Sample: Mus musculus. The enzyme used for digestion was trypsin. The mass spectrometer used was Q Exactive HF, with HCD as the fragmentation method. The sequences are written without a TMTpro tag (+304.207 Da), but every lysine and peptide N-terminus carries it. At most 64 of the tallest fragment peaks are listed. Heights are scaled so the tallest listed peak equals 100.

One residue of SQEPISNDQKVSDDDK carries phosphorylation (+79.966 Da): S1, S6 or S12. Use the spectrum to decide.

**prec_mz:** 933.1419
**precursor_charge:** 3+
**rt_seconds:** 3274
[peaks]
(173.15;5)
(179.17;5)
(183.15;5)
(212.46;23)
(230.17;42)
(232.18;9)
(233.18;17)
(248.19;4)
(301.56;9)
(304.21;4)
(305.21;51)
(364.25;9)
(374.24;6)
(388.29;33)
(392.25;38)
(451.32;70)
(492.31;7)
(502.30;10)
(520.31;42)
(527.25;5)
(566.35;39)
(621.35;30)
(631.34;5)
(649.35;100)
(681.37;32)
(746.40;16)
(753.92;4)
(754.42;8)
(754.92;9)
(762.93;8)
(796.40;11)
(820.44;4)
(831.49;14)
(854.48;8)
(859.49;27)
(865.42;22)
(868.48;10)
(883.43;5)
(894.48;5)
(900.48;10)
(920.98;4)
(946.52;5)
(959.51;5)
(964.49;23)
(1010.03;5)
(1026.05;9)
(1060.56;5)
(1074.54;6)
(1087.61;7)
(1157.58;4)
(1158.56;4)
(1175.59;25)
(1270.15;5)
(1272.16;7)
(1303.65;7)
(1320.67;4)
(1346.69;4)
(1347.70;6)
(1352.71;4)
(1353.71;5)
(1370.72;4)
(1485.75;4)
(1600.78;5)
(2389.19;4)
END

SQEPISNDQKVS(+79.97)DDDK, with S12 as the site. Ion(s) b10²⁺ at 868.48, b8 at 1175.59 and b9 at 1303.65: match for S12, no match for S6. There is a fit between b1 at 392.25, b2 at 520.31 and b3 at 649.35 and S12, and none between b1 at 392.25, b2 at 520.31 and b3 at 649.35 and S1.

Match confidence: almost certain, 99%
Annotation: [(305.21, "tag ion"), (364.25, "a1"), (392.25, "b1"), (451.32, "y1"), (492.31, "a2"), (502.30, "b2-H2O"), (520.31, "b2"), (527.25, "int PISND"), (566.35, "y2"), (621.35, "a3"), (631.34, "b3-H2O"), (649.35, "b3"), (681.37, "y3"), (746.40, "b4"), (762.93, "y8-H3PO4²⁺"), (796.40, "y4"), (820.44, "y9-H3PO4²⁺"), (831.49, "a5"), (859.49, "b5"), (865.42, "y5-H3PO4"), (868.48, "b10²⁺"), (900.48, "precursor-H3PO4³⁺"), (920.98, "y11-H3PO4²⁺"), (946.52, "b6"), (964.49, "y6-H3PO4"), (1010.03, "b13-H3PO4²⁺"), (1026.05, "y13-H3PO4²⁺"), (1060.56, "b7"), (1157.58, "b8-H2O"), (1158.56, "b8-NH3"), (1175.59, "b8"), (1303.65, "b9")]